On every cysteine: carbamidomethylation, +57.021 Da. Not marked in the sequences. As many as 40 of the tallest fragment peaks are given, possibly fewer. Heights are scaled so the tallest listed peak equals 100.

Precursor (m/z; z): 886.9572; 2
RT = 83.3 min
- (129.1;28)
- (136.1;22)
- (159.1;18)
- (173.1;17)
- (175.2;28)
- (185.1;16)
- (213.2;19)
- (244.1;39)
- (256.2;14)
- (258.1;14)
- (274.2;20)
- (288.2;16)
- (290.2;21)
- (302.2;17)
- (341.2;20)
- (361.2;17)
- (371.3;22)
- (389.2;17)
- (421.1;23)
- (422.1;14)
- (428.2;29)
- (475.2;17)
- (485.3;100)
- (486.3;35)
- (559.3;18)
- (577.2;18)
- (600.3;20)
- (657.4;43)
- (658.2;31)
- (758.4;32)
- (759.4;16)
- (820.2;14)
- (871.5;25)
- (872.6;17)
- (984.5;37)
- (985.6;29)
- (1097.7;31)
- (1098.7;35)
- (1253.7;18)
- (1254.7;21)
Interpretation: MSSDVGVILLTGN[Deamidated]GPSPK - probable, 95%
Chemical formula: C76H129N19O27S
Calculated mass: 1771.9026 Da
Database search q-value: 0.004
Species: Mycolicibacterium smegmatis
Order not shown by the fragments: M1-D4, P15-S16, P17-K18
Fragment ions: [(244.1, "y_2"), (428.2, "y_4"), (485.3, "y_5"), (600.3, "y_6"), (657.4, "y_7"), (758.4, "y_8"), (871.5, "y_9"), (984.5, "y_10"), (1097.7, "y_11"), (1253.7, "y_13"), (421.1, "b_4"), (577.2, "b_6"), (129.1, "y_1-H2O"), (288.2, "b_3-H2O"), (559.3, "b_6-H2O"), (1098.7, "b_11-H2O"), (486.3, "y_5 M+1"), (759.4, "y_8 M+1"), (872.6, "y_9 M+1"), (985.6, "y_10 M+1")]

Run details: Organism of origin: Mycolicibacterium smegmatis. Cleaved with trypsin. Instrument used: Orbitrap Fusion. Fragment m/z values are accurate only to about 0.5.